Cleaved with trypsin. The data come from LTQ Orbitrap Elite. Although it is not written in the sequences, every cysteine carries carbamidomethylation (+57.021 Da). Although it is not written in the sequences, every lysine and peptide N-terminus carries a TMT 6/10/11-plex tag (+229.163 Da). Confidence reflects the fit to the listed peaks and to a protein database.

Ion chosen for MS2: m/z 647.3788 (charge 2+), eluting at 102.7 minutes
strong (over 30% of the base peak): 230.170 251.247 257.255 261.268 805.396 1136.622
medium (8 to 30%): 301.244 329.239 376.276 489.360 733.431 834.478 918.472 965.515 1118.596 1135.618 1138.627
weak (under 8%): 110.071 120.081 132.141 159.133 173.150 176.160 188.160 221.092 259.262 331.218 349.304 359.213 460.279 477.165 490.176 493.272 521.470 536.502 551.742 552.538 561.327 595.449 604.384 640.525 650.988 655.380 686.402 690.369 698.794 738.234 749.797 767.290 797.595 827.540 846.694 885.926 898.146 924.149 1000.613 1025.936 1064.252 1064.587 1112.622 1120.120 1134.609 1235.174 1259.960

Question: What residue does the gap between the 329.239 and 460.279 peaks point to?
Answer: A gap of 131.040 fits methionine (M), residue mass 131.040.

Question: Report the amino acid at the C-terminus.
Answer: The residue is lysine (K).

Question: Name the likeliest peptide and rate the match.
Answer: VMTEDLK
How sure: 0.99

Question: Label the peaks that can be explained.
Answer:
230.170	tag ion
805.396	b5
489.360	y2
376.276	y1
965.515	y6
329.239	b1
301.244	a1
918.472	b6
834.478	y5
733.431	y4
604.384	y3
460.279	b2
561.327	b3
690.369	b4
477.165	internal-MTED

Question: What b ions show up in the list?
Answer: b1, b2, b3, b4, b5 and b6.

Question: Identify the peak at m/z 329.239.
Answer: Ion: b1. m/z: 329.239. Corresponds to the first residue (V), charge 1+.

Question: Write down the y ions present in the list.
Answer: y1, y2, y3, y4, y5 and y6.

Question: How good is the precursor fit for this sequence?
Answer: Theory gives m/z 647.3781; the error is then +1.1 ppm.